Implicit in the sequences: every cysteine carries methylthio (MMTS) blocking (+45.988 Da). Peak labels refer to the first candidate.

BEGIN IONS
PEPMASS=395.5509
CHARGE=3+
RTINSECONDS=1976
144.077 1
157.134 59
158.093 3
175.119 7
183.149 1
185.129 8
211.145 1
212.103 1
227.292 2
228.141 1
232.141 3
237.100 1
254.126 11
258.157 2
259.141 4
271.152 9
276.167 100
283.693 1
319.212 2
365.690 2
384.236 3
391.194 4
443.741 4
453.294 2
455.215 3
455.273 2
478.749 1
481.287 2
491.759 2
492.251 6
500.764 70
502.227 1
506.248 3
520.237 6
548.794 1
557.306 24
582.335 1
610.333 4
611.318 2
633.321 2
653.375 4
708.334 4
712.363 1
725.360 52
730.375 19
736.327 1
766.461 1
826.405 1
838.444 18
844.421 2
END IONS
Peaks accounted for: 175.12 = y1 +R | 276.17 = y2 +T | 391.19 = y3 +D | 520.24 = y4 +E | 633.32 = y5 +L | 730.38 = y6 +P | 365.69 = y6^2 | 443.74 = y7^2 +R | 500.76 = y8^2 +N | 557.31 = y9^2 +L | 185.13 = b2 +AL | 455.27 = b4 +NR | 228.14 = b4^2 | 158.09 = y1-NH3 | 258.16 = y2-H2O | 259.14 = y2-NH3 | 502.23 = y4-H2O | 712.36 = y6-H2O | 491.76 = y8-H2O^2 | 492.25 = y8-NH3^2 | 548.79 = y9-NH3^2 | 157.13 = a2 | 183.15 = internal PL-CO | 211.15 = internal PL | 271.15 = internal NR | 384.24 = internal LNR | 455.22 = internal PLED | 481.29 = internal LNRP
Putative IDs:
  ALNRPLEDTR (99%)
PTMs: none
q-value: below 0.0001
Neutral mass: 1183.631 Da
Order not shown by the fragments: none

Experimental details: The sample was prepared from Arabidopsis thaliana. Sample conditions: strain: Col-0; material: seedlings, 7-day-old; extract: streptavidin pull-down of biotinylated proteins, on-bead trypsin digest. For digestion, trypsin was used. The peptide ions were fragmented by HCD; the mass spectrometer was Orbitrap Exploris 480.